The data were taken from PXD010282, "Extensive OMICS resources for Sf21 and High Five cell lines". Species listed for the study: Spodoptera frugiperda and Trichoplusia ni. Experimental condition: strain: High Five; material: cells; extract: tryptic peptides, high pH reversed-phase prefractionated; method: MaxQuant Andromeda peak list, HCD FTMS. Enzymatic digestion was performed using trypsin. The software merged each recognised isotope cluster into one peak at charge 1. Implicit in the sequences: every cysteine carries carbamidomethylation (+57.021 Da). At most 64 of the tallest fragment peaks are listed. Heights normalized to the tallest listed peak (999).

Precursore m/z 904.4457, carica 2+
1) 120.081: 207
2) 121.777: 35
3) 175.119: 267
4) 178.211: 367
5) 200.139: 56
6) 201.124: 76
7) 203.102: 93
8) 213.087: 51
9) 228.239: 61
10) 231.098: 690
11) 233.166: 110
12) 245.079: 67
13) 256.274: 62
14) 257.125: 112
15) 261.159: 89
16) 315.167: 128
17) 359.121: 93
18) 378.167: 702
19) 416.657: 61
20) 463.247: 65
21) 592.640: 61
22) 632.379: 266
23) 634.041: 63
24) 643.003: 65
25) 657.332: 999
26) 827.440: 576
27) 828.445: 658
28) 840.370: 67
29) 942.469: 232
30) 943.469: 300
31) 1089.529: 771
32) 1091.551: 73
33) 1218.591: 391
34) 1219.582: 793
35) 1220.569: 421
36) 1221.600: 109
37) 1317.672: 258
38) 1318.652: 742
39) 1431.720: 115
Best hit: TEFLVEFDGLPAAGADR (99%)
Modified residues: none
Elemental formula: C81H122N20O27
Calculated monoisotopic mass: 1806.8788 Da
Mass error: -1.1 ppm
Share of listed intensity explained: 50%
Cleavages seen: 8 of 16
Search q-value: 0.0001
Order not shown by the fragments: T1-E2, L4-V5, G9-L10, P11-D16
Fragment annotation:
120.081	imm(F)
175.119	y1
203.102	a2
213.087	b2-H2O
231.098	b2
233.166	internal-FL-CO
261.159	internal-FL
378.167	b3
657.332	y7
827.440	y9
942.469	y10
1089.529	y11
1218.591	y12